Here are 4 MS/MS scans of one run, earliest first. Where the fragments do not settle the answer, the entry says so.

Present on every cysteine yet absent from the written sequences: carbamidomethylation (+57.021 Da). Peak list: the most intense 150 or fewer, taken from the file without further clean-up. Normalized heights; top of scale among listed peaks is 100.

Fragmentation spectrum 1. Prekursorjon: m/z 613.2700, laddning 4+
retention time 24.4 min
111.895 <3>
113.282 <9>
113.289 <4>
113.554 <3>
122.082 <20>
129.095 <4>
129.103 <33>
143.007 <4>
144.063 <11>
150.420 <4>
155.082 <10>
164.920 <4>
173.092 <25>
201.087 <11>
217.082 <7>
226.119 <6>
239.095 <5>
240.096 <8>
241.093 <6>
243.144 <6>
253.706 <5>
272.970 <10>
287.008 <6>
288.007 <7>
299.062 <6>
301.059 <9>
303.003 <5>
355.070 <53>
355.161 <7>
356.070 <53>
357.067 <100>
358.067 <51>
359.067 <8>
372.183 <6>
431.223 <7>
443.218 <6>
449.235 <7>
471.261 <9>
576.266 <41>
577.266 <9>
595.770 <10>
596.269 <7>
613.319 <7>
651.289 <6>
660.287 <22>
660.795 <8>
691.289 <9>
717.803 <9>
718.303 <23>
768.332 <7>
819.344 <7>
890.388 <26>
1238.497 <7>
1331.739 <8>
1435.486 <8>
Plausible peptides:
#1 AENKVENETDEGDKAQDGENEK picked at isotope +1 | 0.80
Labelled peaks: {"129.10": "y1-H2O", "173.09": "a2", "201.09": "b2", "372.18": "y3-H2O", "443.22": "b4", "576.27": "y5", "577.27": "y5 isotope", "595.77": "y11++", "596.27": "y11++ isotope", "651.29": "y12-H2O++", "660.29": "y12++", "691.29": "y6", "717.80": "y13++", "718.30": "y13++ isotope", "768.33": "y14++", "819.34": "y7", "890.39": "y8"}

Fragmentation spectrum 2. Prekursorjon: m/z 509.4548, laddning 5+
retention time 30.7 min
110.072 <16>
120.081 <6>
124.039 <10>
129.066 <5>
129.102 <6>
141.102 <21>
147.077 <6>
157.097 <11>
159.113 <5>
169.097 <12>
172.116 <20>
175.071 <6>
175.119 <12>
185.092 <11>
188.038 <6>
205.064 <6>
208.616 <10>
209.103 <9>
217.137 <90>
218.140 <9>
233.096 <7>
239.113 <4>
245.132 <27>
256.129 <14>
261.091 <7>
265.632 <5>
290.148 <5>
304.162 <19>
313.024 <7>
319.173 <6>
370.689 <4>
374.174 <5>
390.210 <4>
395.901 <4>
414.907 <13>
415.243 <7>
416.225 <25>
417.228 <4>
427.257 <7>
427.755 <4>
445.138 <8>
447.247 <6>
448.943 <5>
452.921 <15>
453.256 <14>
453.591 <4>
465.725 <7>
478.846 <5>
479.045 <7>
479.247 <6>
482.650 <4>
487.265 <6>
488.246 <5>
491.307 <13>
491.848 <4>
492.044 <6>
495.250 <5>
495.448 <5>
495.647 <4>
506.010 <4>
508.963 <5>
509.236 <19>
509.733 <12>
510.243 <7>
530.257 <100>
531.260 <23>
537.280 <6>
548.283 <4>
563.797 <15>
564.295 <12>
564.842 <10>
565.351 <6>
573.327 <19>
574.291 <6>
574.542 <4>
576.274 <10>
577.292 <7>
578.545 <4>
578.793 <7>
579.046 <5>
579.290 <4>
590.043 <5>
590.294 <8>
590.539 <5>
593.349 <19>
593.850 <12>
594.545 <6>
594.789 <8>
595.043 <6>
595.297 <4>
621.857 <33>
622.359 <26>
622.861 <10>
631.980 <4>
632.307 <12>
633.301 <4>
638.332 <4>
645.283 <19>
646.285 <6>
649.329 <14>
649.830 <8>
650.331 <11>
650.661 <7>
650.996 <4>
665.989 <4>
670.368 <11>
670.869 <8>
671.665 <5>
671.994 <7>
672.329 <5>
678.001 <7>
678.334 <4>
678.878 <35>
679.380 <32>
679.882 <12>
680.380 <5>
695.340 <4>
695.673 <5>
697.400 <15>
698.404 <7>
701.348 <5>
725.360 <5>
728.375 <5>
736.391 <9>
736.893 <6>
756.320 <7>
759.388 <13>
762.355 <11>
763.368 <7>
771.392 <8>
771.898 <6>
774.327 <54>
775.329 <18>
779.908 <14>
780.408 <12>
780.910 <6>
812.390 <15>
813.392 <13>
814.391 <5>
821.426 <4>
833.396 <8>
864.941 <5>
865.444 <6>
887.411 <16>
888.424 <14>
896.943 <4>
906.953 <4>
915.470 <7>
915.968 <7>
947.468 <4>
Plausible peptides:
#1 APSSVAHTSM[Oxidation]SDNGGFKRPLAPSGR | 0.99
PTMs: oxidation on M10
Molecular formula: C106H171N35O36S
Monoisotopic mass: 2542.2347 Da
Precursor error: +1.2 ppm
Cleavages seen: 18 of 24
Labelled peaks: {"110.07": "imm. H", "120.08": "imm. F", "141.10": "a2", "169.10": "b2", "175.12": "y1", "208.62": "y4++", "256.13": "b3", "319.17": "y3", "395.90": "y11+++", "414.91": "y12+++", "415.24": "y12+++ isotope", "416.23": "y4", "417.23": "y4 isotope", "427.26": "y8++", "427.76": "y8++ isotope", "452.92": "y13+++", "453.26": "y13+++ isotope", "453.59": "y13+++ 2nd isotope", "487.27": "y5", "495.25": "y24^5", "495.45": "y24^5 isotope", "495.65": "y24^5 2nd isotope", "564.84": "y10++", "579.29": "int PSSVAH", "593.35": "y11++", "593.85": "y11++ isotope", "621.86": "y12++", "622.36": "y12++ isotope", "622.86": "y12++ 2nd isotope", "631.98": "y18+++", "670.37": "y13-NH3++", "670.87": "y13-NH3++ isotope", "678.88": "y13++", "679.38": "y13++ isotope", "679.88": "y13++ 2nd isotope", "680.38": "y13++ 3rd isotope", "697.40": "y7", "698.40": "y7 isotope", "701.35": "y20+++", "736.39": "y14++", "736.89": "y14++ isotope", "771.39": "y15-NH3++", "771.90": "y15-NH3++ isotope", "779.91": "y15++", "780.41": "y15++ isotope", "780.91": "y15++ 2nd isotope", "864.94": "y17-CH4SO++", "865.44": "y17-CH4SO++ isotope", "896.94": "y17++", "915.47": "y18-CH4SO++", "915.97": "y18-CH4SO++ isotope", "947.47": "y18++"}

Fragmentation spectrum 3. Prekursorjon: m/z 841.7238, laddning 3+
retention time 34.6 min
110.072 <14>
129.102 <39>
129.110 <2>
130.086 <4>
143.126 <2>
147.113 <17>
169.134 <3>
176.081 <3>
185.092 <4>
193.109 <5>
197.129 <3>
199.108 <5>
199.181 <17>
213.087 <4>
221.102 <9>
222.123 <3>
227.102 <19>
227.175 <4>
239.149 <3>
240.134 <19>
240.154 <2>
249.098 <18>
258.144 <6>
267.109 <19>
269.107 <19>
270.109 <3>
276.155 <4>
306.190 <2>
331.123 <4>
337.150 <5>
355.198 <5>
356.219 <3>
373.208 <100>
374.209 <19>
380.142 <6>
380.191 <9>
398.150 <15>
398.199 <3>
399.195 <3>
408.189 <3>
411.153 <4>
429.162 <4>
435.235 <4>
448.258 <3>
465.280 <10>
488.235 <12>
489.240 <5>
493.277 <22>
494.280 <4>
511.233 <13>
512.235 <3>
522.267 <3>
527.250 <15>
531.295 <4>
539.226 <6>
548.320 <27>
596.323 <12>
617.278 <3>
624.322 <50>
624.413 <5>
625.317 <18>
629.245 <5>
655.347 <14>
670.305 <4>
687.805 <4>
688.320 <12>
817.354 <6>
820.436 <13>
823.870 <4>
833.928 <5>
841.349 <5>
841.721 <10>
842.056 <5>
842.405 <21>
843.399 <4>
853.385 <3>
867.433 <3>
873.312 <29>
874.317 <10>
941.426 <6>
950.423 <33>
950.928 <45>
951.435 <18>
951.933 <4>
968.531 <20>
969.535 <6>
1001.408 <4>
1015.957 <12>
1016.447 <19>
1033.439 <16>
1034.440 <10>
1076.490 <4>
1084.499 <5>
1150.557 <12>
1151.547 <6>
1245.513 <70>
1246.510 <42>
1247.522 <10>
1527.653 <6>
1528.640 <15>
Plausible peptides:
#1 ILEHMPVSNQ[Deamidated]KPDTDEAEDPEK | 0.50
#2 ILEHMPVSN[Deamidated]QKPDTDEAEDPEK | 0.45
The peaks do not settle the modification site.
Labelled peaks (best match): {"110.07": "imm. H", "129.10": "y1-H2O", "130.09": "y1-NH3", "147.11": "y1", "169.13": "int PV-CO", "185.09": "int PD-CO", "197.13": "int PV", "199.11": "int PE-CO", "199.18": "a2", "213.09": "int PD", "227.10": "int PE", "227.18": "b2", "249.10": "int EH-H2O", "258.14": "y2-H2O", "267.11": "int EH", "269.11": "int HM", "270.11": "int HM isotope", "276.16": "y2", "331.12": "int SNQ[Deamidated]", "355.20": "y3-H2O", "356.22": "b3", "373.21": "y3", "374.21": "y3 isotope", "380.14": "int EHM-H2O", "380.19": "int LEH", "398.15": "int EHM", "429.16": "int PDTD", "465.28": "a4", "488.24": "y4", "489.24": "y4 isotope", "493.28": "b4", "494.28": "b4 isotope", "511.23": "int LEHM", "512.24": "int LEHM isotope", "527.25": "int PVSNQ[Deamidated]", "596.32": "a5", "617.28": "y5", "624.32": "b5", "629.25": "int PDTDEA", "670.31": "y6-H2O", "688.32": "y6", "817.35": "y7", "820.44": "b7", "841.72": "precursor+++", "842.06": "precursor+++ isotope", "941.43": "y17-H2O++", "950.42": "y17++", "950.93": "y17++ isotope", "951.44": "y17++ 2nd isotope", "951.93": "y17++ 3rd isotope", "1015.96": "y18++", "1033.44": "y9", "1034.44": "y9 isotope", "1150.56": "b10", "1245.51": "y11", "1246.51": "y11 isotope", "1247.52": "y11 2nd isotope"}

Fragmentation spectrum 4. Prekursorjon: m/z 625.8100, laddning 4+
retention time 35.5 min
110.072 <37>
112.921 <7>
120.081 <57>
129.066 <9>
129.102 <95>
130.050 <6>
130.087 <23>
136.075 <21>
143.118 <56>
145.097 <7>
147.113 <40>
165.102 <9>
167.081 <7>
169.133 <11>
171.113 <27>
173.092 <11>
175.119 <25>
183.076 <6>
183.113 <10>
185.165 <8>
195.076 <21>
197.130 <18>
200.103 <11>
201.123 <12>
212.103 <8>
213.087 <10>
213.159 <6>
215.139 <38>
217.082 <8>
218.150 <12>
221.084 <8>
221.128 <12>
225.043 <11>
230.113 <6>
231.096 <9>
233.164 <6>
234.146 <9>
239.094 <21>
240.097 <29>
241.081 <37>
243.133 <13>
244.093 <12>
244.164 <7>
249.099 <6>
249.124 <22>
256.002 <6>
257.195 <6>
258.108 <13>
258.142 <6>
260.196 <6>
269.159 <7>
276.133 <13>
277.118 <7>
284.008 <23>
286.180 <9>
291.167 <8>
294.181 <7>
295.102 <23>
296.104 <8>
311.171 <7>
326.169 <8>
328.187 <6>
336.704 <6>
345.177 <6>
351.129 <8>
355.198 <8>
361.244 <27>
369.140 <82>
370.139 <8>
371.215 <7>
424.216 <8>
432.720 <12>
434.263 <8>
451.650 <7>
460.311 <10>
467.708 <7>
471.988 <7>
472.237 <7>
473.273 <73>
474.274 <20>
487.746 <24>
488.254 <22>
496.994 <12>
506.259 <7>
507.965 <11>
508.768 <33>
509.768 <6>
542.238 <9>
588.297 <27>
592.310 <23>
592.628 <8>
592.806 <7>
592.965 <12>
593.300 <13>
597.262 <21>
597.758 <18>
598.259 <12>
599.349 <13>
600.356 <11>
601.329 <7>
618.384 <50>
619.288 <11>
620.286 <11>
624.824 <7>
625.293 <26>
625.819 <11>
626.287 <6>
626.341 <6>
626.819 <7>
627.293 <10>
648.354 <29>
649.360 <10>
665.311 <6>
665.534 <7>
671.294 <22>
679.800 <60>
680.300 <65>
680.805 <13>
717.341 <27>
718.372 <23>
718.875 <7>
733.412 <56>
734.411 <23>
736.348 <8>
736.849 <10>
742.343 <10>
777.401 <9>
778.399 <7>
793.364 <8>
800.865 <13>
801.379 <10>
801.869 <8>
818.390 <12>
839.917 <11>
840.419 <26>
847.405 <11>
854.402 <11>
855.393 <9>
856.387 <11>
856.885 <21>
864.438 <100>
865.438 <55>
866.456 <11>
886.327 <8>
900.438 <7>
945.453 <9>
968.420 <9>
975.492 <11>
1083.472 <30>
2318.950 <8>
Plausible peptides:
#1 KKDQVTAQEIFQDNHEDGPTAK picked at isotope +1 | 0.90
PTMs: none
Molecular formula: C106H167N31O39
Monoisotopic mass: 2498.2037 Da
Cleavages seen: 12 of 21
Labelled peaks: {"110.07": "imm. H", "120.08": "imm. F", "129.10": "b2++", "130.09": "y1-NH3", "147.11": "y1", "201.12": "y2-NH3", "218.15": "y2", "257.20": "b2", "355.20": "b3-NH3", "473.27": "y5", "474.27": "y5 isotope", "506.26": "b9-NH3++", "542.24": "y10++", "588.30": "y6", "597.26": "y11-H2O++", "599.35": "b5", "600.36": "b5 isotope", "671.29": "y12-NH3++", "679.80": "y12++", "680.30": "y12++ isotope", "680.81": "y12++ 2nd isotope", "717.34": "y7", "736.35": "y13++", "736.85": "y13++ isotope", "800.87": "y14++", "854.40": "y8", "856.39": "y15-NH3++", "856.89": "y15-NH3++ isotope", "1083.47": "y10"}

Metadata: The sample was sourced from Homo sapiens. Proteins were digested with trypsin. Peptide fragmentation: HCD.